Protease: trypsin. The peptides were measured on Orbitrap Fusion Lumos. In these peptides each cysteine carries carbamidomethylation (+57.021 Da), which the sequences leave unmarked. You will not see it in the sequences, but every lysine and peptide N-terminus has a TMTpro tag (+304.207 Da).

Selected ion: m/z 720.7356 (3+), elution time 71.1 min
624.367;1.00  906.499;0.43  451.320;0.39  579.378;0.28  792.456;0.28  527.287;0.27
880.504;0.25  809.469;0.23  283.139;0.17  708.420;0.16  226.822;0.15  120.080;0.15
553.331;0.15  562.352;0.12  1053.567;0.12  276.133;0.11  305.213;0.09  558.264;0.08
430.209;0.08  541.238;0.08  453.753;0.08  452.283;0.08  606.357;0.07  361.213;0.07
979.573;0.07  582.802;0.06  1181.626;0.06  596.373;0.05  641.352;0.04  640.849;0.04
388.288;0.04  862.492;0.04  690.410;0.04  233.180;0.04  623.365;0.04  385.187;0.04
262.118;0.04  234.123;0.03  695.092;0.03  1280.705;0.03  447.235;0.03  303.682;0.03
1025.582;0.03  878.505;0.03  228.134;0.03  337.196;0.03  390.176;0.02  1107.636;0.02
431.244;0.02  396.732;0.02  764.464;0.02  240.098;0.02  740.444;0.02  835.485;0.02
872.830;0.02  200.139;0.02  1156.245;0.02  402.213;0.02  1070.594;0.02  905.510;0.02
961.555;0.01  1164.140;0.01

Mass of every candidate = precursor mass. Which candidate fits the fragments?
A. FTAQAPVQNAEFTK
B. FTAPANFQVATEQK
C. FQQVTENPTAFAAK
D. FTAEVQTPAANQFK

Answer B: FTAPANFQVATEQK. Matched b and y fragment ions: 4 for A, 15 for B, 2 for C and 4 for D.

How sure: 99%
Explained peaks: 120.080 (imm. F); 200.139 (internal QV-CO); 228.134 (internal QV); 234.123 (internal NF-CO); 262.118 (internal NF); 276.133 (internal FQ); 283.139 (internal PAN); 305.213 (cleaved tag); 390.176 (internal NFQ); 430.209 (internal PANF); 451.320 (y1); 452.283 (b1); 553.331 (b2); 558.264 (internal PANFQ); 562.352 (y2-NH3); 579.378 (y2); 596.373 (a3); 606.357 (b3-H2O); 624.367 (b3); 690.410 (y3-H2O); 708.420 (y3); 764.464 (a5); 792.456 (b5); 809.469 (y4); 862.492 (y5-H2O); 878.505 (a6); 880.504 (y5); 906.499 (b6); 961.555 (y6-H2O); 979.573 (y6); 1053.567 (b7); 1107.636 (y7); 1181.626 (b8); 1280.705 (b9)